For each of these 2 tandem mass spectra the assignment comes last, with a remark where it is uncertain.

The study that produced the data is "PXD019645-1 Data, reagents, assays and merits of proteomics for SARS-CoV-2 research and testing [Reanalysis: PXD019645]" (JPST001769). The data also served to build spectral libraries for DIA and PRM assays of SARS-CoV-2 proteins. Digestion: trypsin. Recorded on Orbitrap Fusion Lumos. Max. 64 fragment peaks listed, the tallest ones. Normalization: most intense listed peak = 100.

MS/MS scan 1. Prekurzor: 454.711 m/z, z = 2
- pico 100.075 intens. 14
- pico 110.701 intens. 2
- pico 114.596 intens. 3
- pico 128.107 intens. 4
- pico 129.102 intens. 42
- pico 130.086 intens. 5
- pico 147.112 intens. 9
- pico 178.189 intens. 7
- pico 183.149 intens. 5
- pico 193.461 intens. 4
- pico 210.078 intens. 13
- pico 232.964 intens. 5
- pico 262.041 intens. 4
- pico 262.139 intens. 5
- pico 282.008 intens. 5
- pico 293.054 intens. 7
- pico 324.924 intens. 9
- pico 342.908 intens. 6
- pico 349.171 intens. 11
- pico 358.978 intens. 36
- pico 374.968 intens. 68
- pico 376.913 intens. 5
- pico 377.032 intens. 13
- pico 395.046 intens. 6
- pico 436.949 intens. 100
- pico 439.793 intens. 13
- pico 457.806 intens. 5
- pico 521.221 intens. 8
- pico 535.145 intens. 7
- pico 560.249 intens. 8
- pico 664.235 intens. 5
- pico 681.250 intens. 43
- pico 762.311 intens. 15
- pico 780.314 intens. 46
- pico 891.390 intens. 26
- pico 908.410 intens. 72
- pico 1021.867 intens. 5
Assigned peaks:
y1: 147.112
y2: 262.139
y3: 349.171
y5: 521.221
y6: 681.250
y7: 780.314
b5: 560.249
b7: 762.311
y1-H2O: 129.102
y1-NH3: 130.086
prec: 908.410
ID: KVC[Carbamidomethyl]GDSDK
Est. probability: 99%
Precursor neutral mass: 907.407 Da

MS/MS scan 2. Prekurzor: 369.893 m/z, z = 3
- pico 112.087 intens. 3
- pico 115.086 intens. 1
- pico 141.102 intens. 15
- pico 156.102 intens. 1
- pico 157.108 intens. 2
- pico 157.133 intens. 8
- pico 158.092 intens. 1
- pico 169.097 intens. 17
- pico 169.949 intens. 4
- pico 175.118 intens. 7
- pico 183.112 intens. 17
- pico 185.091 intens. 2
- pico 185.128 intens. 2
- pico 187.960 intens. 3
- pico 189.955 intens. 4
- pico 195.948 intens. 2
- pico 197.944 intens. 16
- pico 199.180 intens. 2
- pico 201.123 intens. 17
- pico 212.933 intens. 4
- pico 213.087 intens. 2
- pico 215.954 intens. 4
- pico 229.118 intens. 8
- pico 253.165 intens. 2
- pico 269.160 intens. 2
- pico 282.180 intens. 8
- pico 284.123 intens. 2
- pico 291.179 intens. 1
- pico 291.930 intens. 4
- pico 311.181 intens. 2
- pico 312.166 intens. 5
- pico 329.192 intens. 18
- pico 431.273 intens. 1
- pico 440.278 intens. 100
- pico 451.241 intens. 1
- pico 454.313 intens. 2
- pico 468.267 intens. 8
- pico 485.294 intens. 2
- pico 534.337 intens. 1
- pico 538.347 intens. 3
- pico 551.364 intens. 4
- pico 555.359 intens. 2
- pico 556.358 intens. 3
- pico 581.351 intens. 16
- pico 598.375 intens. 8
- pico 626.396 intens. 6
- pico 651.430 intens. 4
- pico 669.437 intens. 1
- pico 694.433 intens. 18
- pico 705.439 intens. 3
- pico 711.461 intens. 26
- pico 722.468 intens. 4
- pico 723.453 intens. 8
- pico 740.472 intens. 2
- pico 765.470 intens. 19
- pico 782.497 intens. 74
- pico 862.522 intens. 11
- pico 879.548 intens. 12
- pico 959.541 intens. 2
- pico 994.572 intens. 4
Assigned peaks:
y1: 175.118
y3: 329.192
y4: 485.294
y5: 598.375
y6: 711.461
y7: 782.497
y8: 879.548
y8++: 440.278
y9: 994.572
b2: 229.118
y1-H2O: 157.108
y1-NH3: 158.092
y3-H2O: 311.181
y3-NH3: 312.166
y4-NH3: 468.267
y5-NH3: 581.351
y5-NH3++: 291.179
y6-NH3: 694.433
y7-NH3: 765.470
y8-NH3: 862.522
a2: 201.123
internal PA-CO: 141.102
internal AI-CO: 157.133
internal PA: 169.097
internal DP-CO: 185.091
internal AI: 185.128
internal DP: 213.087
internal PAI: 282.180
internal DPA: 284.123
internal AILR: 454.313
internal PAILR: 551.364
Imm-R-NH3: 112.087
ID: IDPAILRPGR
Est. probability: 35%
Close rivals: LDPALIRPGR, probability 25%; IDPALLRPGR, probability 25%; LDPALLRPGR, probability 15%
Precursor neutral mass: 1106.657 Da